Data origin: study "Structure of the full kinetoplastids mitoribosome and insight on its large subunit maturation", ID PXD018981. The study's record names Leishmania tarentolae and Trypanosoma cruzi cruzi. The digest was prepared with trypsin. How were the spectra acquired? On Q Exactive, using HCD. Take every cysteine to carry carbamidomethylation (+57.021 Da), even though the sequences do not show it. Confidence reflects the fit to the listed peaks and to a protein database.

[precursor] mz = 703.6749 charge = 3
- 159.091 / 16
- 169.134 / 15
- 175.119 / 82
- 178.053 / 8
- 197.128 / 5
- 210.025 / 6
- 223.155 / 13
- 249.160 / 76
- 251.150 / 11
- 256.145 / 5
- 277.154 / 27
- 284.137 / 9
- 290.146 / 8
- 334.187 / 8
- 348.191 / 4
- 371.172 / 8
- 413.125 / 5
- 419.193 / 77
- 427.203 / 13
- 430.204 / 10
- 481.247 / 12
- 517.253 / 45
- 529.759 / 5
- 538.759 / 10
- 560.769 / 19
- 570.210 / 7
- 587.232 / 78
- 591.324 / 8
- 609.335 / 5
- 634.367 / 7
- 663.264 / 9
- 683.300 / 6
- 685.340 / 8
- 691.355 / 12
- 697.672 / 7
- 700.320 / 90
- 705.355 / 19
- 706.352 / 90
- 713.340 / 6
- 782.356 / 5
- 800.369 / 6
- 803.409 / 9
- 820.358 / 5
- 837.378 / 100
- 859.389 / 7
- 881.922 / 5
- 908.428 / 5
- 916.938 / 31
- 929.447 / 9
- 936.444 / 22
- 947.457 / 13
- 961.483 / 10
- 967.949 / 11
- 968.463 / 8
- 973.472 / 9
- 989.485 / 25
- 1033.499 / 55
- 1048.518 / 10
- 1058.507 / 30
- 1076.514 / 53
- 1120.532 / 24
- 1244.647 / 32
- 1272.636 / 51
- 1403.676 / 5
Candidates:
1) YLASRDPWSPVHICHDR (confidence 99%)
Mods: only the fixed ones; Molecular formula: C93H137N29O26S; Mass error: +0.9 ppm; Bond coverage: 15 of 16; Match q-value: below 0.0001; Protein match: Uncharacterized protein (LtaPh_1504100, A0A640KC04); Organism: Leishmania tarentolae; Precursor neutral mass: 2108.003 Da; Residues the ladder does not order: S4-R5
Annotated peaks: 159.091 = Imm-W; 169.134 = PV-CO internal; 175.119 = y1; 197.128 = PV internal; 223.155 = HI-CO internal; 249.160 = a2; 251.150 = HI internal; 256.145 = PW-CO internal; 277.154 = b2; 284.137 = PW internal; 290.146 = y2; 334.187 = PVH internal; 348.191 = b3; 371.172 = PWS internal; 413.125 = CHD internal; 419.193 = y6 2+; 427.203 = y3; 430.204 = ASRD internal; 517.253 = y8 2+; 529.759 = b9-H2O 2+; 538.759 = b9 2+; 560.769 = y9 2+; 570.210 = y4-NH3; 587.232 = y4; 591.324 = b5; 697.672 = parent-H2O 3+; 700.320 = y5; 705.355 = b12 2+; 706.352 = b6; 803.409 = b7; 820.358 = y6-NH3; 837.378 = y6; 908.428 = y15-NH3 2+; 916.938 = y15 2+; 936.444 = y7; 961.483 = a8; 967.949 = b16 2+; 973.472 = y16 2+; 989.485 = b8; 1033.499 = y8; 1048.518 = a9; 1058.507 = b9-H2O; 1076.514 = b9; 1120.532 = y9; 1244.647 = a11; 1272.636 = b11